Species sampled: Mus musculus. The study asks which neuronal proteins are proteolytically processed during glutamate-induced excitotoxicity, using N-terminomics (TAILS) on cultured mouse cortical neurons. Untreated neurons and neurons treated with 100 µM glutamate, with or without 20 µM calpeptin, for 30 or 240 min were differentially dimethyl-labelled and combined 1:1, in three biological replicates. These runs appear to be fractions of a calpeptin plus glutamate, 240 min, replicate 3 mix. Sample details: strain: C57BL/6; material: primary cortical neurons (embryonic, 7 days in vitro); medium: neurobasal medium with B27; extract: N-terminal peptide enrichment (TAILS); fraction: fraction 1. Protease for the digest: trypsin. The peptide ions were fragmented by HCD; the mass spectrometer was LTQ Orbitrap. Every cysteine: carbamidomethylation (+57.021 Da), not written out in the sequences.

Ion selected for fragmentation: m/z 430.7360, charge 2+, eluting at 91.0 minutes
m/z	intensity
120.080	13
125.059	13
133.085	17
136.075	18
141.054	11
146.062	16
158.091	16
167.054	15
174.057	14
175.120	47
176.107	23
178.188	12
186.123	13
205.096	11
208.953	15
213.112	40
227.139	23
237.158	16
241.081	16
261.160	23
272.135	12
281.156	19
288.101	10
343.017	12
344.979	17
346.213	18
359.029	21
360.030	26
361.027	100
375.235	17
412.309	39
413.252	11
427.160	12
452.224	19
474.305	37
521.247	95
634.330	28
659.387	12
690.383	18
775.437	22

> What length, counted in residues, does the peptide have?
Its length is 7 residues.

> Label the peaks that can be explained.
175.12 (y1 +R); 375.24 (y3 +LS); 474.31 (y4 +V); 174.06 (b1 +(ac)-M); 288.10 (b2 +N); 158.09 (y1-NH3); 146.06 (a1)

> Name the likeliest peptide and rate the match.
(ac)-MNVVLSR - near certain

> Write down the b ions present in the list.
b1 and b2.

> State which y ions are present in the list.
y1, y3 and y4.

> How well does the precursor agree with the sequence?
Error in ppm: -1.3 (calculated m/z 430.7366).

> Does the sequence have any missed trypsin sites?
No missed sites.